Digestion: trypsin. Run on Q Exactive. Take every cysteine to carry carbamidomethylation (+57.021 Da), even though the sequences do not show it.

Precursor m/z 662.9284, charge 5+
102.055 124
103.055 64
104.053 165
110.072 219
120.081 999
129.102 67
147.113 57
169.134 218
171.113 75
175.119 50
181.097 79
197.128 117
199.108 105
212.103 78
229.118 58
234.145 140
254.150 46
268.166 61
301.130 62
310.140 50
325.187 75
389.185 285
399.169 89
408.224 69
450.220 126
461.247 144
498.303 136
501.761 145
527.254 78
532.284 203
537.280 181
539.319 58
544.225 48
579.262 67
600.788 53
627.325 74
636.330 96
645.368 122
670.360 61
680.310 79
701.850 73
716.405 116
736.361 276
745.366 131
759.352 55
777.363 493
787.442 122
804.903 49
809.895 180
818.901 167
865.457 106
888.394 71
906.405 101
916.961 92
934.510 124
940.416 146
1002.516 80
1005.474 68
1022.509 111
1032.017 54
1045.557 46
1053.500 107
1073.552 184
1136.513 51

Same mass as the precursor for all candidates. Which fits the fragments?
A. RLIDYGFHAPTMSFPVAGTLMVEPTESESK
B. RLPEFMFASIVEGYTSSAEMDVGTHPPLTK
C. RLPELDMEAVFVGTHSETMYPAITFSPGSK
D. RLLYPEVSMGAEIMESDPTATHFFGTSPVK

A (RLIDYGFHAPTMSFPVAGTLMVEPTESESK). In terms of matched b and y ions, the counts are 21 for A, 1 for B, 3 for C and 1 for D.

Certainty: 99%
Marked peaks: 120.081 is imm F; 777.363 is y7; 389.185 is y7++; 736.361 is b13-H2O++; 110.072 is imm H; 169.134 is internal PV-CO; 1073.552 is b9; 537.280 is b9++; 809.895 is b14-H2O++; 818.901 is b14++; 104.053 is imm M; 501.761 is b8++; 234.145 is y2; 498.303 is b4; 745.366 is b13++; 450.220 is y4; 102.055 is imm E; 197.128 is internal PV; 1022.509 is b19-H2O++; 865.457 is b7; 199.108 is internal PT; 906.405 is y8; 636.330 is b11++; 916.961 is b16++; 1002.516 is b8; 181.097 is internal PT-H2O; 680.310 is y6; 171.113 is internal VA; 325.187 is internal PVAG; 627.325 is b11-H2O++; 701.850 is b12++; 888.394 is y8-H2O; 1005.474 is y9; 129.102 is y1-H2O; 579.262 is y5; 268.166 is internal PVA; 229.118 is internal ID; 539.319 is internal PVAGTL; 147.113 is y1; 759.352 is y7-H2O; 1136.513 is y10; 544.225 is internal PTESE; 1045.557 is a9